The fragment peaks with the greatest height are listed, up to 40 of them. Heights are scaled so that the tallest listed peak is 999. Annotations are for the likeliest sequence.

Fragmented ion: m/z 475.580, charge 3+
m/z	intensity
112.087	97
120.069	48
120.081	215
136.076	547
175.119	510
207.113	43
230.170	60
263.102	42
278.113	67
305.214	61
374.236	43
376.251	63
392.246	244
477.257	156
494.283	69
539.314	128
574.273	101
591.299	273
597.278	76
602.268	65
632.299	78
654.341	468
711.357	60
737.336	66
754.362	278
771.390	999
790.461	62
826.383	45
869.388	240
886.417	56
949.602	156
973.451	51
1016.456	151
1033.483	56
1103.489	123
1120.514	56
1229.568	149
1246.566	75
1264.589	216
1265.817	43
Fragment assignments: {"175.12": "y1 +R", "494.28": "y3 +YR", "771.39": "y5 +YN", "886.42": "y6 +D", "1033.48": "y7 +F", "392.25": "b1 +(+304.21)-S", "539.31": "b2 +F", "654.34": "b3 +D", "477.26": "y3-17", "591.30": "y4-17", "754.36": "y5-17", "869.39": "y6-17", "1016.46": "y7-17", "263.10": "internal-FD", "278.11": "internal-YN", "597.28": "internal-YNYR", "112.09": "imm R-17", "120.08": "imm F", "136.08": "imm Y", "305.21": "intact tag"}
Sequence: (+304.21)-SFDYNYRR (99%)
Elemental formula: C58[13C]7H94N16[15N]2O18
Theoretical neutral mass: 1423.7169 Da
Matched intensity: 75%
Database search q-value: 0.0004
Protein's organism: Mus musculus
Order taken from the database: Y4-N5, Y6-R7

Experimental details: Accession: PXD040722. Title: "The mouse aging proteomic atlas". The material is from Mus musculus. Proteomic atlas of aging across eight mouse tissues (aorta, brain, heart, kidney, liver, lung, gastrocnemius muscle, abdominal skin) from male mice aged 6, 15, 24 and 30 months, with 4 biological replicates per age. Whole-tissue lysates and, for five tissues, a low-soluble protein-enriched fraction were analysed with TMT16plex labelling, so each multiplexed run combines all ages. Sample conditions: strain: C57BL/6J; genotype: wild type; mixed in run: ages 6, 15, 24 and 30 months. The digesting enzyme was trypsin. The data come from Orbitrap Fusion Lumos.